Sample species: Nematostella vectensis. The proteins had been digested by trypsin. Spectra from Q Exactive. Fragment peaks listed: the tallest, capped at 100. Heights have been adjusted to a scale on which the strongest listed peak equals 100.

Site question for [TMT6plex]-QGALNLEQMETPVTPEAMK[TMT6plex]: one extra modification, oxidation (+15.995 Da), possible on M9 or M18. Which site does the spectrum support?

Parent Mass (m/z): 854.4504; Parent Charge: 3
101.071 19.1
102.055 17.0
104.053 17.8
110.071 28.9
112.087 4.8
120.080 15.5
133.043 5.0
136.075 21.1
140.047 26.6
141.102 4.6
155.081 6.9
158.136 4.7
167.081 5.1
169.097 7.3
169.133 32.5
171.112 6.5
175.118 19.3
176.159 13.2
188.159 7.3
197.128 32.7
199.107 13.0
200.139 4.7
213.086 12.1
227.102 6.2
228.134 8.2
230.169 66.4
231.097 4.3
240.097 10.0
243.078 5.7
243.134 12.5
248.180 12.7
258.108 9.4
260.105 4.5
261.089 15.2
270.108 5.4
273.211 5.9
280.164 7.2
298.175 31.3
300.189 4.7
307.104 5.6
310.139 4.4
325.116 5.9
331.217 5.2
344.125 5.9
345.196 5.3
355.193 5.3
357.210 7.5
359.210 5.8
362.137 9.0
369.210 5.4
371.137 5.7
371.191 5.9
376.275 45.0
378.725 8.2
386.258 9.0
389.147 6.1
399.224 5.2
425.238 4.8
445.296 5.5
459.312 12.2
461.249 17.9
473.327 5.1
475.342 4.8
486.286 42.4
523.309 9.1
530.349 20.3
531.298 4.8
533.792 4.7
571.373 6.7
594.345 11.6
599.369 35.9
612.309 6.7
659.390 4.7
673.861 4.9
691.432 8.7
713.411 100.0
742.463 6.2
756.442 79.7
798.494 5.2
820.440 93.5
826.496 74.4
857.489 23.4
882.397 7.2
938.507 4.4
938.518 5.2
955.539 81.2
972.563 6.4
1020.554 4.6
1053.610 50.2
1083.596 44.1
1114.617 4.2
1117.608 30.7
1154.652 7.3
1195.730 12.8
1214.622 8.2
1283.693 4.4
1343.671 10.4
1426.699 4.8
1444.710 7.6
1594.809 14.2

What is seen for y6^2 at 461.249, y5 at 820.440 and y8 at 1117.608 fits M18 and does not fit M9. The residue carrying it is M18: [TMT6plex]-QGALNLEQMETPVTPEAM[Oxidation]K[TMT6plex].

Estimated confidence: confident
Matched peaks: 101.071: immonium Q, 102.055: immonium E, 104.053: immonium M, 169.133: internal PV-CO, 171.112: internal TP-CO, 197.128: internal PV, 199.107: internal TP, 200.139: internal LN-CO, 213.086: internal ET-H2O, 227.102: internal PE, 228.134: internal LN, 230.169: cleaved tag, 231.097: internal ET, 240.097: internal EQ-H2O, 243.078: internal ME-H2O, 243.134: internal LE, 258.108: internal EQ, 260.105: internal QM, 261.089: internal ME, 280.164: internal TPV-H2O, 298.175: internal TPV, 344.125: internal MET-H2O, 362.137: internal MET, 371.137: internal EQM-H2O, 371.191: internal LEQ, 376.275: y1, 389.147: internal EQM, 399.224: internal TPVT, 459.312: y2-CH4SO, 461.249: y6^2, 486.286: b3, 523.309: y2, 530.349: y3-CH4SO, 571.373: a4, 594.345: y3, 599.369: b4, 659.390: y4-CH4SO, 713.411: b5, 756.442: y5-CH4SO, 820.440: y5, 826.496: b6, 857.489: y6-CH4SO, 938.518: b7-NH3, 955.539: b7, 1020.554: y7, 1053.610: y8-CH4SO, 1083.596: b8, 1117.608: y8, 1154.652: y9-CH4SO, 1283.693: y10-CH4SO, 1343.671: b10